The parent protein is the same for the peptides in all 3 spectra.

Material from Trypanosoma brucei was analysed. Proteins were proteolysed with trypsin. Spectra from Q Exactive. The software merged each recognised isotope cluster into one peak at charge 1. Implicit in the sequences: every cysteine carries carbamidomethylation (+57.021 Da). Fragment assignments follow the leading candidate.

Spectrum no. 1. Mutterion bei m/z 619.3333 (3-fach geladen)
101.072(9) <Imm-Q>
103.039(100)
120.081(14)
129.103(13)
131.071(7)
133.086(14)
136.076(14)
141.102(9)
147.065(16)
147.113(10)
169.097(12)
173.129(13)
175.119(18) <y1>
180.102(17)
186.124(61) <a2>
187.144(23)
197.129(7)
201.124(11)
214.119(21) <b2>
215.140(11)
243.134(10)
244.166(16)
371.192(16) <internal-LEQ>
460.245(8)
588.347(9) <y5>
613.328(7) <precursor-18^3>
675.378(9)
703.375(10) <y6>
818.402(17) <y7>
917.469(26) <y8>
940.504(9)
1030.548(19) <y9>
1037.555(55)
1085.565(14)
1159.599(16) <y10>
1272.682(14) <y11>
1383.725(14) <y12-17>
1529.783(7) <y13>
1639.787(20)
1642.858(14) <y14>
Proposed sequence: NVLEQLEIVDDKAVDR, 0.90

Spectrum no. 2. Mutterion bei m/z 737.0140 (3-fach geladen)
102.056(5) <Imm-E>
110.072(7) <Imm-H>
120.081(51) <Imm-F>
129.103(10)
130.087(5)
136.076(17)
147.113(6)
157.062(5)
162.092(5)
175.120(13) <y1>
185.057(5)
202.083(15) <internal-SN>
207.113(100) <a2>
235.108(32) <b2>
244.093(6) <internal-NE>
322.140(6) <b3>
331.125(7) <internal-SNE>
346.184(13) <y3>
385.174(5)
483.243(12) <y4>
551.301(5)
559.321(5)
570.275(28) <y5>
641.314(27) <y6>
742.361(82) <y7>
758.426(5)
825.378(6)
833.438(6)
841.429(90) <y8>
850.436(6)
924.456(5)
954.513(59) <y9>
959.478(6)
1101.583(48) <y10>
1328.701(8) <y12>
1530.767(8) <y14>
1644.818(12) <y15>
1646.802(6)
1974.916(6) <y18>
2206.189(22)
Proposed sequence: SFSNENSDNLFIVTASHGNR, 0.99

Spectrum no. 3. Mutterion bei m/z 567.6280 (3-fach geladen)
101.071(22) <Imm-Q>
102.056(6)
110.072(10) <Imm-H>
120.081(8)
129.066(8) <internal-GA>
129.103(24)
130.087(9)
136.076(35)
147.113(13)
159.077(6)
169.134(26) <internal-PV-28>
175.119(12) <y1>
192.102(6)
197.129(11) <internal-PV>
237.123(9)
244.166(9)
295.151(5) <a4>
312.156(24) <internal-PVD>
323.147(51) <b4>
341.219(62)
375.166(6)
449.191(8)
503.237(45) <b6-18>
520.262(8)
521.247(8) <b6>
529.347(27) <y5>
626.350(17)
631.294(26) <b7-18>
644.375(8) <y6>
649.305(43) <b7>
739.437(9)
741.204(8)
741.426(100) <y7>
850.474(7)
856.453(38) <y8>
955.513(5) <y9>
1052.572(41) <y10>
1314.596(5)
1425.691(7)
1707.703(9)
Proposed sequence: HGGAPTQPVDPDALVAR, 0.99

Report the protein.
Uncharacterized protein (Tb11.02.0980, Q386G2).

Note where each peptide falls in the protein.
SFSNENSDNLFIVTASHGNR (220-239), HGGAPTQPVDPDALVAR (633-649), NVLEQLEIVDDKAVDR (765-780).

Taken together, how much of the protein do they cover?
Residues covered: 53; residues in the protein: 798; coverage: 7%.